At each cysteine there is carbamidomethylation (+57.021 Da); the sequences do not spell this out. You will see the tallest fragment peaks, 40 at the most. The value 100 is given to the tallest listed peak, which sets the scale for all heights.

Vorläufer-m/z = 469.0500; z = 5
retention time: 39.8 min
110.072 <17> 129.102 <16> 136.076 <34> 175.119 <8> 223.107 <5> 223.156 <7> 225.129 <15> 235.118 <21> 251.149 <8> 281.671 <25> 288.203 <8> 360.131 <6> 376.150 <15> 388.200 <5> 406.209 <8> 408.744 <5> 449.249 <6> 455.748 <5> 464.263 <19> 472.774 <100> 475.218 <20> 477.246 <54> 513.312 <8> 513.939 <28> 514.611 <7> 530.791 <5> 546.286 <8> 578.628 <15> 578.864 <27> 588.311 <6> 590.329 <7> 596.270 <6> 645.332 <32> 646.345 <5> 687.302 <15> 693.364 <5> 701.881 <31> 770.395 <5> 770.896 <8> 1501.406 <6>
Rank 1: GGKYAINPHLTEDQRFPQLR isolated at M+1 - strong
Modifications: none
Theoretical neutral mass: 2339.2135 Da
Intensity explained: 68%
Cleavages seen: 12 of 19
Precursor neutral mass: 2340.214 Da (M+1 peak)
Stretches of unproven order: G1-Y4, T11-D13, R15-F16, P17-Q18
Annotated peaks: 472.774 y7^2; 477.246 b5; 136.076 Imm-Y; 645.332 y10^2; 701.881 y11^2; 513.939 y12^3; 235.118 internal-PH; 464.263 y7-NH3^2; 110.072 Imm-H; 513.312 y4; 406.209 b4; 175.119 y1; 288.203 y2; 546.286 y13^3; 251.149 internal-HL; 770.896 y12^2 iso1; 590.329 b6; 223.156 internal-HL-CO; 449.249 a5; 693.364 y11-NH3^2; 408.744 y6^2; 388.200 b4-H2O; 770.395 y12^2

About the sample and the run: The sample under study is from Homo sapiens. For digestion, trypsin was used. Ion dissociation was performed by HCD.